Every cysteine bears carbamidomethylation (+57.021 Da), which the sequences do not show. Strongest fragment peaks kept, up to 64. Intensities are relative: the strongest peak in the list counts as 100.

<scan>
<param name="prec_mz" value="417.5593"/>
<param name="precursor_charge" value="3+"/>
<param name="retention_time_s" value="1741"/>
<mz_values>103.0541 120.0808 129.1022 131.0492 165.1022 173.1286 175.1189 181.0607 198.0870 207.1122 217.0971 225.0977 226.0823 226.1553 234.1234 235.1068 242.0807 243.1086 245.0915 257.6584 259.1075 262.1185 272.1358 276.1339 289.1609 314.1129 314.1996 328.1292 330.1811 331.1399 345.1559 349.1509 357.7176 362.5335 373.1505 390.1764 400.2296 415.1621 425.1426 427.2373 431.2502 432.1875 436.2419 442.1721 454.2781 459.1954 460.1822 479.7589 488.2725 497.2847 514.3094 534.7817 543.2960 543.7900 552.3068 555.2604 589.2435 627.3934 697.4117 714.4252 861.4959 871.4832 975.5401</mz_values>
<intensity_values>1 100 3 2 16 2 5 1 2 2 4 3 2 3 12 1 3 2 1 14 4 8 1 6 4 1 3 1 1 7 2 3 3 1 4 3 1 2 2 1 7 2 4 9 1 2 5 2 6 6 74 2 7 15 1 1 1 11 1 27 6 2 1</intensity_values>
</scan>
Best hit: FQNFSLPKNR
Chance of being right: 0.99
Also possible: none found
Formula: C57H87N17O15; Precursor error: -0.5 ppm; Explained intensity: 82%; Bond coverage: 8 of 9; Measured neutral mass: 1249.656 Da
Explained peaks: 120.0808 -> immonium F, 175.1189 -> y1, 207.1122 -> int(FS-CO), 217.0971 -> int(FS-H2O), 226.1553 -> int(PK), 234.1234 -> int(NF-CO), 235.1068 -> int(FS), 243.1086 -> int(QN), 257.6584 -> y4++, 259.1075 -> b2-NH3, 262.1185 -> int(NF), 272.1358 -> y2-NH3, 276.1339 -> b2, 289.1609 -> y2, 314.1996 -> y5++, 331.1399 -> int(NFS-H2O), 349.1509 -> int(NFS), 357.7176 -> y6++, 373.1505 -> b3-NH3, 390.1764 -> b3, 400.2296 -> y3-NH3, 431.2502 -> y7++, 479.7589 -> y8-NH3++, 488.2725 -> y8++, 497.2847 -> y4-NH3, 514.3094 -> y4, 543.2960 -> y9-H2O++, 543.7900 -> y9-NH3++, 552.3068 -> y9++, 627.3934 -> y5, 714.4252 -> y6, 861.4959 -> y7, 975.5401 -> y8

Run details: The sample: run type: standard. Tandem mass spectra were obtained by HCD. The peptides are synthetic standards.